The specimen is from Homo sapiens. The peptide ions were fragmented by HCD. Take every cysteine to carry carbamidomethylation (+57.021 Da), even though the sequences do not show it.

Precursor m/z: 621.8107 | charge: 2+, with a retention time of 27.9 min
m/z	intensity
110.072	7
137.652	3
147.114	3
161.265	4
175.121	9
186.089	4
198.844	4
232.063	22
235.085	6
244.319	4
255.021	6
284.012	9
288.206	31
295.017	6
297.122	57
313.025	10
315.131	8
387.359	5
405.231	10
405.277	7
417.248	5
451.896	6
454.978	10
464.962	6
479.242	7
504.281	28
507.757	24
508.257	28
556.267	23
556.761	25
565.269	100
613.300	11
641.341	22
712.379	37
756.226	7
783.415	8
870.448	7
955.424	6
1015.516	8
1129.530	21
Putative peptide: LN[Deamidated]GSSAAHSEIR [0.99]
Mods: deamidation on N2 | Molecular formula: C50H83N17O20 | Monoisotopic mass: 1241.6000 Da | Mass error: +5.5 ppm | Bond coverage: 11 of 11 | From protein: Protein FAM118B (FAM118B, Q9BPY3) | Residues: 336-347 | Order not shown by the fragments: none
Assignments: {"immonium H": 110.072, "y(1)+": 175.121, "y(2)+": 288.206, "y(3)+": 417.248, "y(9)++": 479.242, "y(4)+": 504.281, "y(10)++": 507.757, "y(10)++ isotope": 508.257, "y(11)-H2O++": 556.267, "y(11)-NH3++": 556.761, "y(11)++": 565.269, "p-NH3++": 613.300, "y(5)+": 641.341, "y(6)+": 712.379, "y(7)+": 783.415, "y(8)+": 870.448, "b(10)+": 955.424, "y(11)+": 1129.530}